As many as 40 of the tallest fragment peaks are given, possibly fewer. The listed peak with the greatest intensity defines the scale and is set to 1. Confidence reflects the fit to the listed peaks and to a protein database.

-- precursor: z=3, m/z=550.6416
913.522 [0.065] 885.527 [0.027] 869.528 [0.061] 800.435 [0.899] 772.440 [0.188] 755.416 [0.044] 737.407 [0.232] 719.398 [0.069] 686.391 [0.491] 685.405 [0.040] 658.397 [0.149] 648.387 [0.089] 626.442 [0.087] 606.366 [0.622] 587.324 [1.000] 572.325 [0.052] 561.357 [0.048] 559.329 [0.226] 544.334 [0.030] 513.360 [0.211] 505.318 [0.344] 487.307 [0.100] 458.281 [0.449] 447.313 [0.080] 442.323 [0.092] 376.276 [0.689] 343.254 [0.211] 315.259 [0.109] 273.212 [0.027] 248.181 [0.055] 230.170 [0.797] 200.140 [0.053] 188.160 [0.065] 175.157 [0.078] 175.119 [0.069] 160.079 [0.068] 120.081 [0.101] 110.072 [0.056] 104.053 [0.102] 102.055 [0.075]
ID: (tmt)-IDEVNIMTEK(tmt)
Est. probability: 0.99
Modifications: a TMT 6/10/11-plex tag on the N-terminus and a TMT 6/10/11-plex tag on K10; Molecular formula: C66[13C]8H126N14[15N]2O23S; Theoretical neutral mass: 1648.9112 Da; Precursor mass error: -5.0 ppm; Cleavages seen: 9 of 9; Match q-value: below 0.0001; Source protein: Heterogeneous nuclear ribonucleoprotein A1a isoform X1 (hnrnpa1a, A0A8M9QHJ0); Organism: Danio rerio; Order taken from the database: none
Explained peaks: 587.324 (b3), 800.435 (b5), 230.170 (tag ion), 376.276 (y1), 606.366 (y3), 686.391 (b4), 458.281 (b2), 505.318 (y2), 737.407 (y4), 559.329 (a3), 343.254 (b1), 772.440 (a5), 658.397 (a4), 315.259 (a1), 104.053 (imm M), 487.307 (y2-H2O), 102.055 (imm E), 719.398 (y4-H2O), 913.522 (b6), 885.527 (a6)

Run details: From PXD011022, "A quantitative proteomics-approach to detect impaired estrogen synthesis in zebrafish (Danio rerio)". Sample from Danio rerio. Conditions of this sample: material: testis; time: 21 days exposure. Proteins were subjected to digestion with trypsin. The instrument in this experiment was Q Exactive.